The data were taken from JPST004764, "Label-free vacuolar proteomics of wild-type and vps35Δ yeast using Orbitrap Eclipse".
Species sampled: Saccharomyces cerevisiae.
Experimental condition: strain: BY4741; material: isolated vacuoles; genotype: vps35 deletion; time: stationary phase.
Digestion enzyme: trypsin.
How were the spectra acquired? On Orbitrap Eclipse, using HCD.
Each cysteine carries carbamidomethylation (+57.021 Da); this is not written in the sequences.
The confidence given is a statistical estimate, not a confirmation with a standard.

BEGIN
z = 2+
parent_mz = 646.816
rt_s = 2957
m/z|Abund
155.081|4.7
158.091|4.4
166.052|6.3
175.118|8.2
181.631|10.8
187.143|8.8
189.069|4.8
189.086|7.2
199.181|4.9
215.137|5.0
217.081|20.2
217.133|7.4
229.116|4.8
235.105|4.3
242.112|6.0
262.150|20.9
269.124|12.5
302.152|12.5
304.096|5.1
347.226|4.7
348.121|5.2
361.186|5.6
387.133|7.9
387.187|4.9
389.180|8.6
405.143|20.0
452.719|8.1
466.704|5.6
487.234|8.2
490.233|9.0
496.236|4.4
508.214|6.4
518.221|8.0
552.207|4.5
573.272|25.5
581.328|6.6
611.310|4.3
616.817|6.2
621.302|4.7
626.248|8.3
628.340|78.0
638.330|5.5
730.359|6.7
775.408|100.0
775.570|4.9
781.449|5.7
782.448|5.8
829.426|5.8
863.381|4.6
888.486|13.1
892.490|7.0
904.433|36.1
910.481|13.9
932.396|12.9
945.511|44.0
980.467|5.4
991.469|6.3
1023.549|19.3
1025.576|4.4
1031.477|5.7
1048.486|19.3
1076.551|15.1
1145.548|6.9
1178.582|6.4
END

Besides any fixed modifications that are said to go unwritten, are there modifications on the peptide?
Modifications to report: none.

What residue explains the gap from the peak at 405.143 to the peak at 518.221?
The distance between the peaks is 113.078, which fits the residue mass of leucine or isoleucine (L/I), 113.084.

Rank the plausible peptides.
- TDMGIFPELNR (very high)

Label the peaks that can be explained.
158.091 → y1-17
175.118 → y1
189.069 → MG internal
189.086 → a2
217.081 → b2
302.152 → MGI internal
304.096 → DMG internal
348.121 → b3
387.133 → b4-18
405.143 → b4
490.233 → a5
518.221 → b5
611.310 → y5-17
628.340 → y5
775.408 → y6
888.486 → y7
945.511 → y8
1076.551 → y9
Further peaks fit a co-eluting peptide: FPGSPWIMDSR, charge 2, m/z 646.81; its peaks: y2 262.150, b4 389.180, y4 508.214, y5 621.302, y7 904.433, y9 1048.486